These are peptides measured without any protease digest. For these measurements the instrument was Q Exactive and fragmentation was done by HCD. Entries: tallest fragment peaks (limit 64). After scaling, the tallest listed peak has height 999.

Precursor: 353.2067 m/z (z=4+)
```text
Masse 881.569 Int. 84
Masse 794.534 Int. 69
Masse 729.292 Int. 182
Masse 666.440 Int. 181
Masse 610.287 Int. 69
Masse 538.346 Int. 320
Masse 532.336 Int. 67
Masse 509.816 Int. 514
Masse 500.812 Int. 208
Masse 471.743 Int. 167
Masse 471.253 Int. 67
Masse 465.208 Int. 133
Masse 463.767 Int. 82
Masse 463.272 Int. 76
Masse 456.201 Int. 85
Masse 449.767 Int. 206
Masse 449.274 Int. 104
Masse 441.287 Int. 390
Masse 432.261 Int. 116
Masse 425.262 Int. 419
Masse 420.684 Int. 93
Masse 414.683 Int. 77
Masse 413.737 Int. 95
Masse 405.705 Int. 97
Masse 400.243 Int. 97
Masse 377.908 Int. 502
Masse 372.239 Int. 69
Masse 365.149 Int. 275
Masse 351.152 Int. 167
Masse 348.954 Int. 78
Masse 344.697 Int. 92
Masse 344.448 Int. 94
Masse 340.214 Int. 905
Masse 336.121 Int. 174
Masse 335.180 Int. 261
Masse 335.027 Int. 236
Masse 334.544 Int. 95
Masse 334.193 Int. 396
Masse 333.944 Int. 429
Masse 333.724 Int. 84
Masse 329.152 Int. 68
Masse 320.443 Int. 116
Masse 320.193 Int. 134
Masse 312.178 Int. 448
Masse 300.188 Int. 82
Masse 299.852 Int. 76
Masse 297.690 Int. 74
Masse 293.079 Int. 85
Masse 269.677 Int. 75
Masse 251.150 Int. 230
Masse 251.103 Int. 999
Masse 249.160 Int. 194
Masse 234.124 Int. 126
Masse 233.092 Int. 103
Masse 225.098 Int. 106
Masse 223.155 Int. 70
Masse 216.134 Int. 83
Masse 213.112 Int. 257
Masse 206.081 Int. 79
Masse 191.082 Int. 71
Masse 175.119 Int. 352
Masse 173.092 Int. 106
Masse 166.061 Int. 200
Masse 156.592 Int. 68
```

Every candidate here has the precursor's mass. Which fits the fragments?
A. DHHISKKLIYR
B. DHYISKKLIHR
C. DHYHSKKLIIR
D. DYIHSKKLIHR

Which one? D, DYIHSKKLIHR. Match counts for b and y ions: 2 for A, 12 for B, 2 for C and 15 for D.

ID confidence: confident
Assigned peaks: a2+ 251.103 | y8+++ 340.214 | y8++ 509.816 | y9+++ 377.908 | y2+ 312.178 | y3+ 425.262 | y7++ 441.287 | y1+ 175.119 | y4+ 538.346 | internal-IH 251.150 | y8-H2O++ 500.812 | y5+ 666.440 | y10+++ 432.261 | internal-HS 225.098 | y5++ 333.724 | y7+ 881.569 | internal-SK 216.134 | y4++ 269.677 | internal-IH-CO 223.155 | y6+ 794.534 | y2++ 156.592